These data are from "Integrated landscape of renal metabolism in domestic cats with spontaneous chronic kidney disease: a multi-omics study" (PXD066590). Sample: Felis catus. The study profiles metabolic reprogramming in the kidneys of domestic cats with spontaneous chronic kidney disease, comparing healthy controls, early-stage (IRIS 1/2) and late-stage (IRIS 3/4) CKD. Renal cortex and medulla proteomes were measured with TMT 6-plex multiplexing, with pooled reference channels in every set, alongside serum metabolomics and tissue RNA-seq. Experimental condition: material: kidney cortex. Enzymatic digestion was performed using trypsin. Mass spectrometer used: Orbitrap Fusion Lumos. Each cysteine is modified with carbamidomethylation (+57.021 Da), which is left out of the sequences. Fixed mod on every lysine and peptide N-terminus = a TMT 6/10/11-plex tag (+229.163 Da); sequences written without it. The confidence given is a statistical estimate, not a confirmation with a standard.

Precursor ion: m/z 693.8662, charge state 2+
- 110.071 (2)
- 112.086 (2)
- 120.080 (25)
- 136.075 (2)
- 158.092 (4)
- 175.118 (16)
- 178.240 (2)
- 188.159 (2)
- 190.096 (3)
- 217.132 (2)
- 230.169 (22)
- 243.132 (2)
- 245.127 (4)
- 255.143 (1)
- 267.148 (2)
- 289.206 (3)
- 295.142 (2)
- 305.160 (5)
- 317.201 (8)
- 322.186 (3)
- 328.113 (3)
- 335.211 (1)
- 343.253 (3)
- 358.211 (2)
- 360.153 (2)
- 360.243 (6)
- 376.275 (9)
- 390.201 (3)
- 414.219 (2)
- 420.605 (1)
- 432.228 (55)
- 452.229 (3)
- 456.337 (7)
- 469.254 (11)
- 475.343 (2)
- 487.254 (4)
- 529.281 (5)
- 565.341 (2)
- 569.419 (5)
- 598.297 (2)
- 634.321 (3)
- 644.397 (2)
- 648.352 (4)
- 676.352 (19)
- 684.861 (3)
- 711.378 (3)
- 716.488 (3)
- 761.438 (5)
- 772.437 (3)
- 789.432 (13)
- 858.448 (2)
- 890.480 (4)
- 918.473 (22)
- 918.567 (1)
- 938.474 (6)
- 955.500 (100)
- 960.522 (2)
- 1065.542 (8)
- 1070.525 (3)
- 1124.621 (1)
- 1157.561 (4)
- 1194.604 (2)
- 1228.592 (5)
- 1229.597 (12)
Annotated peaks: y1 = 175.12 | y2 = 322.19 | y3 = 469.25 | y4 = 598.30 | y5 = 711.38 | y6 = 858.45 | y7 = 955.50 | y8 = 1070.53 | b1 = 317.20 | b2 = 432.23 | b3 = 529.28 | b4 = 676.35 | b5 = 789.43 | b6 = 918.47 | b7 = 1065.54 | y1-NH3 = 158.09 | y2-NH3 = 305.16 | y3-NH3 = 452.23 | y7-NH3 = 938.47 | b2-H2O = 414.22 | b8-H2O = 1194.60 | a1 = 289.21 | a4 = 648.35 | a5 = 761.44 | a6 = 890.48 | precursor-H2O++ = 684.86 | int. PF-CO = 217.13 | int. LE = 243.13 | int. PF = 245.13 | int. FF-CO = 267.15 | int. FF = 295.14 | int. PFL = 358.21 | int. DPF = 360.15 | int. FLE = 390.20 | int. PFLE = 487.25 | int. PFLEF = 634.32 | imm R-NH3 = 112.09 | imm F = 120.08 | cleaved tag = 230.17
ID: SDPFLEFFR, high
PTMs: only the fixed ones
Elemental formula: C64[13C]4H96N13[15N]O17
Error: -0.3 ppm
Intensity explained: 81%
Bonds covered: 8 of 8
Protein's organism: Felis catus
Precursor neutral mass: 1385.718 Da